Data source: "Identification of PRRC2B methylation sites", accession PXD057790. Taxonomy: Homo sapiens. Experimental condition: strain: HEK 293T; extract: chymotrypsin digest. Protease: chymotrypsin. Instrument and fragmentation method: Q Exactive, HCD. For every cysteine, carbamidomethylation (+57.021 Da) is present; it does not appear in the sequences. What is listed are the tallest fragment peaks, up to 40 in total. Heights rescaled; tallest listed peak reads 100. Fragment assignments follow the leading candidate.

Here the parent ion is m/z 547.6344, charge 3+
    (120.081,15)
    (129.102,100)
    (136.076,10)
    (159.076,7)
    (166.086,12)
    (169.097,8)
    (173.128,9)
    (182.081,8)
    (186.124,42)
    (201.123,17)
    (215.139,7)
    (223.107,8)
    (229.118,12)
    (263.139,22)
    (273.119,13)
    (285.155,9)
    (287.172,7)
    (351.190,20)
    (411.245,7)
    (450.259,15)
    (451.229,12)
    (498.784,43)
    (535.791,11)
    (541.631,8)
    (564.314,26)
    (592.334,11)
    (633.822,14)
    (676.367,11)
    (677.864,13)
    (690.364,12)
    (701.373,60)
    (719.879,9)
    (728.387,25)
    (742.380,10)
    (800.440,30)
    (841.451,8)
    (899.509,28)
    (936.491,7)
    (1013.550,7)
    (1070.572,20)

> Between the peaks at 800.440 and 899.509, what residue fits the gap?
The gap comes to 99.069. The residue that fits is valine (V), residue mass 99.068.

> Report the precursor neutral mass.
1639.881 Da, which is the difference m/z − 1.00728 multiplied by 3.

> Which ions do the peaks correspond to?
120.081 [immonium F], 159.076 [TG internal], 166.086 [y1], 169.097 [b2-NH3], 186.124 [b2], 273.119 [TGN internal], 285.155 [GNL internal], 287.172 [b3], 351.190 [y5^2], 450.259 [y7^2], 451.229 [y3], 535.791 [y9^2], 541.631 [precursor-H2O^3], 564.314 [y4], 592.334 [y10^2], 677.864 [y12^2], 701.373 [y5], 719.879 [y13-NH3^2], 728.387 [y13^2], 742.380 [b8], 800.440 [y6], 841.451 [b9], 899.509 [y7], 1013.550 [y8], 1070.572 [y9]

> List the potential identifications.
GKTGNLGNVVHIERF [99%]

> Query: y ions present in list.
y1, y3, y4, y5, y6, y7, y8, y9, y10, y12 and y13.

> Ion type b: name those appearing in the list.
b2, b3, b8 and b9.